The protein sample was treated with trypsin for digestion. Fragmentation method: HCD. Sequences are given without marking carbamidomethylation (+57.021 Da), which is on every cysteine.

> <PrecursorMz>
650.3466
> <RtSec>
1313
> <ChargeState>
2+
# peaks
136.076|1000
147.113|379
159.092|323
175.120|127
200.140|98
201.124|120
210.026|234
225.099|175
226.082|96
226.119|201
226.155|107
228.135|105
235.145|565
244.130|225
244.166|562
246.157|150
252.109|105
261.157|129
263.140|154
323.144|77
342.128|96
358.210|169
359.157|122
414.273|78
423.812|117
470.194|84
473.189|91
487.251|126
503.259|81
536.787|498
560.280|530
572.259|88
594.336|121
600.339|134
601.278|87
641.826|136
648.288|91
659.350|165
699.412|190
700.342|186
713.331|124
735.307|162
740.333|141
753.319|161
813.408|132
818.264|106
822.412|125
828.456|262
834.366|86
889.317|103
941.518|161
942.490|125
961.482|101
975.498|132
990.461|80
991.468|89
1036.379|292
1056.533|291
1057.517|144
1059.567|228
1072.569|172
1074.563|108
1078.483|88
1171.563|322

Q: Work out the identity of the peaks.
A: 147.113 [y1+], 244.166 [y2+], 358.210 [y3+], 487.251 [y4+], 600.339 [y5+], 699.412 [y6+], 828.456 [y7+], 941.518 [y8+], 1171.563 [y10+], 244.130 [b2+], 359.157 [b3+], 601.278 [b5+], 700.342 [b6+], 942.490 [b8+], 1056.533 [b9+], 226.155 [y2-H2O+], 226.119 [b2-H2O+], 342.128 [b3-NH3+], 641.826 [precursor-NH3++], 473.189 [DDLE internal]

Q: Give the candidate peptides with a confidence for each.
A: KDDLEVIENPK - confident, 99%

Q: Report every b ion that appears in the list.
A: b2, b3, b5, b6, b8 and b9.

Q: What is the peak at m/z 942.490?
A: The annotation at m/z 942.490 is b8+, which stands for the first 8 residues (KDDLEVIE), charge 1+.

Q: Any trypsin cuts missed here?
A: The chain stayed uncut after K1, which makes 1.